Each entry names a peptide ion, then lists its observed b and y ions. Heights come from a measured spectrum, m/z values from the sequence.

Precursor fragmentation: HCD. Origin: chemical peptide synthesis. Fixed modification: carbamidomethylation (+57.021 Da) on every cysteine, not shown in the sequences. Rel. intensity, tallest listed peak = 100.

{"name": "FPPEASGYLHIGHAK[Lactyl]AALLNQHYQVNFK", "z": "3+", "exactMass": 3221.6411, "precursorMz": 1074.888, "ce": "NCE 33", "msms": [[147.113, 14, "y(1)"], [245.128, 15, "b(2)"], [408.224, 24, "y(3)"], [635.351, 10, "y(5)"], [798.414, 13, "y(6)"], [1131.101, 14, "y(19)²⁺"], [1177.575, 16, "y(9)"], [1290.659, 12, "y(10)"], [1341.201, 15, "y(23)²⁺"], [1376.719, 10, "y(24)²⁺"], [1474.780, 12, "y(12)"], [1489.767, 100, "y(26)²⁺"]]}

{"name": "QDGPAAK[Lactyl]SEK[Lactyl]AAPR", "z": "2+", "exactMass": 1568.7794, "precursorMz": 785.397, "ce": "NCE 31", "msms": [[175.119, 39, "y(1)"], [244.093, 25, "b(2)"], [272.172, 77, "y(2)"], [301.114, 11, "b(3)"], [343.209, 31, "y(3)"], [398.167, 2, "b(4)"], [414.198, 4, "b(8)²⁺"], [414.246, 22, "y(4)"], [469.204, 10, "b(5)"], [540.241, 14, "b(6)"], [551.299, 4, "y(9)²⁺"], [614.296, 2, "b(11)²⁺"], [614.362, 15, "y(5)"], [635.344, 35, "y(11)²⁺"], [663.854, 13, "y(12)²⁺"], [698.341, 4, "b(13)²⁺"], [830.437, 100, "y(7)"], [1030.553, 71, "y(8)"], [1101.590, 50, "y(9)"], [1156.548, 1, "b(10)"], [1172.627, 19, "y(10)"], [1269.680, 10, "y(11)"], [1326.701, 27, "y(12)"], [1441.728, 6, "y(13)"]]}

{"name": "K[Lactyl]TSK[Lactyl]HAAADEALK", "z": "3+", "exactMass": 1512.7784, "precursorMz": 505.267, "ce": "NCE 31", "msms": [[147.113, 100, "y(1)"], [260.197, 16, "y(2)"], [302.171, 24, "b(2)"], [323.674, 3, "y(6)²⁺"], [331.234, 6, "y(3)"], [359.193, 5, "y(7)²⁺"], [363.693, 49, "b(5)²⁺"], [394.711, 2, "y(8)²⁺"], [399.211, 53, "b(6)²⁺"], [434.730, 8, "b(7)²⁺"], [460.277, 31, "y(4)"], [463.241, 44, "y(9)²⁺"], [527.762, 28, "b(9)²⁺"], [563.299, 21, "y(10)²⁺"], [575.304, 11, "y(5)"], [592.283, 21, "b(10)²⁺"], [606.815, 40, "y(11)²⁺"], [627.802, 6, "b(11)²⁺"], [646.341, 25, "y(6)"], [657.338, 93, "y(12)²⁺"], [684.344, 1, "b(12)²⁺"], [717.378, 51, "y(7)"], [726.378, 13, "b(5)"], [788.415, 45, "y(8)"], [797.415, 1, "b(6)"], [868.452, 5, "b(7)"], [925.474, 20, "y(9)"], [939.489, 2, "b(8)"], [1054.516, 10, "b(9)"], [1125.590, 1, "y(10)"], [1254.596, 3, "b(11)"]]}

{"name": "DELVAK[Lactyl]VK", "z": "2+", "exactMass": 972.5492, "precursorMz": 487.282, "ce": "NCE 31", "msms": [[147.113, 25, "y(1)"], [245.077, 100, "b(2)"], [246.181, 17, "y(2)"], [308.705, 3, "y(5)²⁺"], [358.161, 26, "b(3)"], [365.247, 1, "y(6)²⁺"], [414.229, 1, "b(7)²⁺"], [446.297, 20, "y(3)"], [457.229, 6, "b(4)"], [517.334, 62, "y(4)"], [616.403, 60, "y(5)"], [728.383, 1, "b(6)"], [729.487, 52, "y(6)"], [827.451, 1, "b(7)"]]}

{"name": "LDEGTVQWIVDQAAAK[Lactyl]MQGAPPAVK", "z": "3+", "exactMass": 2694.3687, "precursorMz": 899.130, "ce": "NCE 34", "msms": [[147.113, 23, "y(1)"], [229.118, 12, "b(2)"], [246.181, 10, "y(2)"], [414.271, 11, "y(4)"], [511.324, 100, "y(5)"], [582.361, 8, "y(6)"], [615.298, 16, "b(6)"], [639.382, 32, "y(7)"], [743.357, 9, "b(7)"], [767.441, 8, "y(8)"], [898.482, 23, "y(9)"], [929.436, 15, "b(8)"], [1042.520, 15, "b(9)"], [1098.598, 12, "y(10)"], [1169.615, 6, "y(22)²⁺"], [1169.635, 6, "y(11)"]]}

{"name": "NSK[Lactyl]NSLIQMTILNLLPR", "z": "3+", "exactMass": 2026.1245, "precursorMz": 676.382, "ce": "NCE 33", "msms": [[175.119, 38, "y(1)"], [272.172, 58, "y(2)"], [385.256, 31, "y(3)"], [402.198, 27, "b(3)"], [498.340, 14, "y(4)"], [516.241, 16, "b(4)"], [612.383, 55, "y(5)"], [716.357, 13, "b(6)"], [725.467, 100, "y(6)"], [838.551, 27, "y(7)"], [939.599, 62, "y(8)"], [957.500, 21, "b(8)"], [1070.639, 47, "y(9)"]]}

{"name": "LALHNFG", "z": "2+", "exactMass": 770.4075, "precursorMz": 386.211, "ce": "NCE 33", "msms": [[185.128, 46, "b(2)"], [218.139, 3, "b(4)²⁺"], [223.108, 24, "y(2)"], [337.151, 15, "y(3)"], [435.271, 16, "b(4)"], [474.210, 100, "y(4)"], [549.314, 11, "b(5)"], [587.294, 21, "y(5)"], [658.331, 24, "y(6)"]]}

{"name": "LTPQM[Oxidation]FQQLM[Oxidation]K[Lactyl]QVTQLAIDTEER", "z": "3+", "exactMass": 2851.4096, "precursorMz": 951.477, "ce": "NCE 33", "msms": [[175.119, 69, "y(1)"], [215.139, 35, "b(2)"], [217.106, 14, "y(3)²⁺"], [304.162, 16, "y(2)"], [433.204, 9, "y(3)"], [534.252, 50, "y(4)"], [587.286, 14, "b(5)"], [649.279, 63, "y(5)"], [762.363, 54, "y(6)"], [833.400, 100, "y(7)"], [946.484, 66, "y(8)"], [990.471, 14, "b(8)"], [1074.543, 34, "y(9)"], [1103.555, 13, "b(9)"], [1175.590, 96, "y(10)"], [1250.591, 14, "b(10)"], [1274.659, 40, "y(11)"], [1402.717, 13, "y(12)"], [1450.707, 13, "b(11)"]]}

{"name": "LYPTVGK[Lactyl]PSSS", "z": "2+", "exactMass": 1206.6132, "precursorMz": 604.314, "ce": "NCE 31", "msms": [[106.050, 16, "y(1)"], [193.082, 17, "y(2)"], [277.155, 21, "b(2)"], [280.114, 6, "y(3)"], [377.167, 100, "y(4)"], [417.714, 3, "y(8)²⁺"], [466.240, 13, "y(9)²⁺"], [475.255, 3, "b(4)"], [574.324, 2, "b(5)"], [577.283, 3, "y(5)"], [631.345, 1, "b(6)"], [634.304, 4, "y(6)"], [733.373, 5, "y(7)"], [831.461, 21, "b(7)"], [834.420, 3, "y(8)"], [931.473, 13, "y(9)"], [1015.546, 1, "b(9)"]]}